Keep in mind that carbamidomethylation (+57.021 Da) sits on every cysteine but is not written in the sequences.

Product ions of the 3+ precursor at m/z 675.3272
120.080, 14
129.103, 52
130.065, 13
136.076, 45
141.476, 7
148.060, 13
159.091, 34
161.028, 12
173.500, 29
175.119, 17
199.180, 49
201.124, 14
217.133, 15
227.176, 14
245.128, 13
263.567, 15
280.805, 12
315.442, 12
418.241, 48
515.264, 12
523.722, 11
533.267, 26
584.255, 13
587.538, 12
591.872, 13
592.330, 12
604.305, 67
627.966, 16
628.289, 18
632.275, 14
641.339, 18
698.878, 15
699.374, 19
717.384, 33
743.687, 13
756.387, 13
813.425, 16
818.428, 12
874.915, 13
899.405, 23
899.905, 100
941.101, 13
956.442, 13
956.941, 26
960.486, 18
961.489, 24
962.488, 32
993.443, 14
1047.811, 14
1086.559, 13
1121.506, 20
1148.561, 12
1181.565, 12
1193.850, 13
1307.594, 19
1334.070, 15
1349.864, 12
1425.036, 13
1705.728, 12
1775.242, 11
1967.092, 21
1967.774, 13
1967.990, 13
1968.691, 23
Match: LLGYDRCDAGWLADGSVR
Probability correct: 0.99
Runners-up: none
Mods: only the fixed ones; Formula: C87H134N26O28S; Theoretical neutral mass: 2022.9582 Da; Precursor mass error: +0.8 ppm; Intensity explained: 36%; Bond coverage: 9 of 17; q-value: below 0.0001; Precursor neutral mass: 2022.960 Da; Order not shown by the fragments: G3-D8, G15-V17
Fragment ions: imm. Y (136.076) | imm. W (159.091) | y1 (175.119) | a2 (199.180) | b2 (227.176) | y4 (418.241) | y5-H2O (515.264) | y5 (533.267) | y6 (604.305) | y7-H2O (699.374) | y7 (717.384) | y16^2 (899.405) | y9 (960.486) | b8 (993.443) | b10 (1121.506) | b11 (1307.594)

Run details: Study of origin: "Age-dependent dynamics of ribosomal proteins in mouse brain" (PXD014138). The biological material was derived from Mus musculus. Conditions of this sample: strain: CD-1 IGS. The proteins were cleaved with trypsin. Source instrument: Orbitrap Fusion.